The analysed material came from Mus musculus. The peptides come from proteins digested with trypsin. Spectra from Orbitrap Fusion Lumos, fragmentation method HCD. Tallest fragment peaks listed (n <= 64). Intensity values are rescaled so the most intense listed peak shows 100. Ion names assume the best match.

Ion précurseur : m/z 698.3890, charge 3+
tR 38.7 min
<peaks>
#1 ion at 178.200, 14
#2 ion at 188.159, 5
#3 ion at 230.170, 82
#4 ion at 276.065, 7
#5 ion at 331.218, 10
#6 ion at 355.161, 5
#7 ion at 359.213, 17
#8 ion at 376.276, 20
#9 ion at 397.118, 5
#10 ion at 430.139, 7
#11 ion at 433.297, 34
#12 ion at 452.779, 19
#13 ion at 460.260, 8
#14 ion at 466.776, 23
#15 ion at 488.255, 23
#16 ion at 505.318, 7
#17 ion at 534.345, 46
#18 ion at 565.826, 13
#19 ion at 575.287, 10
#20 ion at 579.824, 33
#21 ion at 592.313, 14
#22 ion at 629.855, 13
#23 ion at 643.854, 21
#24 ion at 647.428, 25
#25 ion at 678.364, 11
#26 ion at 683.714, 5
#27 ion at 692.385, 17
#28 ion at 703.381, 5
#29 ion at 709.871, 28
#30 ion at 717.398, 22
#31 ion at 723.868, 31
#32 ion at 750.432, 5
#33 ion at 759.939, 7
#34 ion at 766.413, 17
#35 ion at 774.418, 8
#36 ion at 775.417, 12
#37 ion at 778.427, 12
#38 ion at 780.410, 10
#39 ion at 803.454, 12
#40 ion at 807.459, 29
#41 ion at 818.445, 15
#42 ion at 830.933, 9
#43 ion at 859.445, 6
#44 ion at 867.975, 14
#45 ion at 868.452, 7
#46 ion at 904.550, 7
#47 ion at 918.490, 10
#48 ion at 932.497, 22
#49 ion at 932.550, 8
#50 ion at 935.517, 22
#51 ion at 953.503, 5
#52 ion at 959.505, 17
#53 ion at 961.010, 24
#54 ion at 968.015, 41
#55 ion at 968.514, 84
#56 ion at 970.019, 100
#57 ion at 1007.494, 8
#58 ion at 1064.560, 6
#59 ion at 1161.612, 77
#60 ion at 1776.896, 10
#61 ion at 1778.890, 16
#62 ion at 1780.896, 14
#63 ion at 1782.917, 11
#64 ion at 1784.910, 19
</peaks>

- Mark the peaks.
  376.276 [y1], 433.297 [y2], 534.345 [y3], 647.428 [y4], 807.459 [y5], 935.517 [y6], 1064.560 [y7], 1161.612 [y8], 759.939 [y9++], 803.454 [y10++], 867.975 [y11++], 359.213 [b1], 488.255 [b2], 575.287 [b3], 932.550 [b4], 466.776 [b4++], 579.824 [b6++], 643.854 [b7++], 723.868 [b8++], 780.410 [b9++], 830.933 [b10++], 859.445 [b11++], 918.490 [y6-NH3], 331.218 [a1], 460.260 [a2], 904.550 [a4], 692.385 [precursor-H2O+++], 355.161 [int(PEQ)], 230.170 [intact tag]

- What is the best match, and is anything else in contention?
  {"(+229.16)-EESK(+229.16)PEQC(+57.02)LTGK(+229.16)": "99%"}

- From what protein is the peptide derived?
  Phosphatidate phosphatase LPIN1 (Lpin1, Q91ZP3), residues 600 to 611.

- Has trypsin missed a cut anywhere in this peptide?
  No.

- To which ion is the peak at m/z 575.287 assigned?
  The ion at m/z 575.287 is b3, corresponding to the first 3 residues (EES), charge 1+.

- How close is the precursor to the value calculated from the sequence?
  Since the calculated m/z is 698.3887, the error works out to +0.4 ppm.